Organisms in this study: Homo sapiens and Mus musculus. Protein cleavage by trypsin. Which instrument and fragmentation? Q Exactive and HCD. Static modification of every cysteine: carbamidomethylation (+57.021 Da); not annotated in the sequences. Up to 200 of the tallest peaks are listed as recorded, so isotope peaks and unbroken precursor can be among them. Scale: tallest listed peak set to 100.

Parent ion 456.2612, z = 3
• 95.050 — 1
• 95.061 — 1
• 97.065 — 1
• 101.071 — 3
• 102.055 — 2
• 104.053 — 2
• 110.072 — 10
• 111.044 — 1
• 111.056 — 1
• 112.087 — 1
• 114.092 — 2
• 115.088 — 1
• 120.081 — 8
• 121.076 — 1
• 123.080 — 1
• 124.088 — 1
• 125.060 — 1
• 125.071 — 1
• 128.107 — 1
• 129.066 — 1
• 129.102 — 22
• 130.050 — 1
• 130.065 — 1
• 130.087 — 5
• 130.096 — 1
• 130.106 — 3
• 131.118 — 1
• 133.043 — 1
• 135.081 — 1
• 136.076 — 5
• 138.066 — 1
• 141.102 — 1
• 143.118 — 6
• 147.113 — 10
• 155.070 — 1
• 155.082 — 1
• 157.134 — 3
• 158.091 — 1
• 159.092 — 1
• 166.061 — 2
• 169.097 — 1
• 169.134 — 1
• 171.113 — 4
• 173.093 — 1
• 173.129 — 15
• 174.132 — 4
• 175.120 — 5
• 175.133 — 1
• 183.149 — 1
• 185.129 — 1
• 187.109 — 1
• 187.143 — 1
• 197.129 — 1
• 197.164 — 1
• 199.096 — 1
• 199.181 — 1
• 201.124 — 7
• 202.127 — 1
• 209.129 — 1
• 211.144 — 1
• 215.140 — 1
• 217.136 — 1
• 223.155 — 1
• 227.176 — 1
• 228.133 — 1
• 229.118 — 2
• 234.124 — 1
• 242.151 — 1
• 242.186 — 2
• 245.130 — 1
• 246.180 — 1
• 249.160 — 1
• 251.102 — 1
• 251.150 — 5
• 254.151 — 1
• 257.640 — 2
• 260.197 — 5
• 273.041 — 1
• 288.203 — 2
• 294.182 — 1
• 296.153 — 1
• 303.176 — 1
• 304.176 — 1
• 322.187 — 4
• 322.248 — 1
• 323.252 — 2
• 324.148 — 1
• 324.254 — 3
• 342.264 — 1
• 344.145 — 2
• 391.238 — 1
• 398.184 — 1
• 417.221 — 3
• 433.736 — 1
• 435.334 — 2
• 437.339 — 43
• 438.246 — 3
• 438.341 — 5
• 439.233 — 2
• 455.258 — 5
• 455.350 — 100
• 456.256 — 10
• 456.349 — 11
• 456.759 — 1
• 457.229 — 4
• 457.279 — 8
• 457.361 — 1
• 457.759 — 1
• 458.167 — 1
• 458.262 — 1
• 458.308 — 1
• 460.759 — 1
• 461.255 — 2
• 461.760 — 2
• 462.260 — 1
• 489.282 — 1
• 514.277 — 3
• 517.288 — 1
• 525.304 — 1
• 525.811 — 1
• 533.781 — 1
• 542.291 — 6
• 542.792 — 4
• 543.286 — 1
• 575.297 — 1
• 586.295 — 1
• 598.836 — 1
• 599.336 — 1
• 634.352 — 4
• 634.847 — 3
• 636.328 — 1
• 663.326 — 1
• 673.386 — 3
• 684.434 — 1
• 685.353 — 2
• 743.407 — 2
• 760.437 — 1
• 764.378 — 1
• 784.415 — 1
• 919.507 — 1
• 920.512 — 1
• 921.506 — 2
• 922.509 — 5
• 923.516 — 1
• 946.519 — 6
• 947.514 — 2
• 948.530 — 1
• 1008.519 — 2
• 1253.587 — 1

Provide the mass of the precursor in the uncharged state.
With 1.00728 as the proton mass, (m/z − 1.00728) × 3 = 1365.762 Da.

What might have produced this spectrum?
VALHWQQLMLK
Probability correct: 99%

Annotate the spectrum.
101.071: Q immonium, 104.053: M immonium, 110.072: H immonium, 129.102: y1-H2O, 130.087: y1-NH3, 143.118: a2, 147.113: y1, 159.092: W immonium, 171.113: b2, 242.186: y2-H2O, 260.197: y2, 322.187: internal ALH, 391.238: y3, 533.781: y8-NH3 2+, 542.291: y8 2+, 542.792: y8 2+ 13C, 598.836: y9 2+, 599.336: y9 2+ 13C, 634.352: y10 2+, 743.407: y6-NH3, 760.437: y6, 946.519: y7

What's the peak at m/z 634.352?
The signal at m/z 634.352 corresponds to y10 2+, namely the last 10 residues (ALHWQQLMLK), charge 2+.

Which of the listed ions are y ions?
y1, y2, y3, y6, y7, y8, y9 and y10.

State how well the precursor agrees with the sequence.
The expected m/z is 456.2603, making the error +1.9 ppm.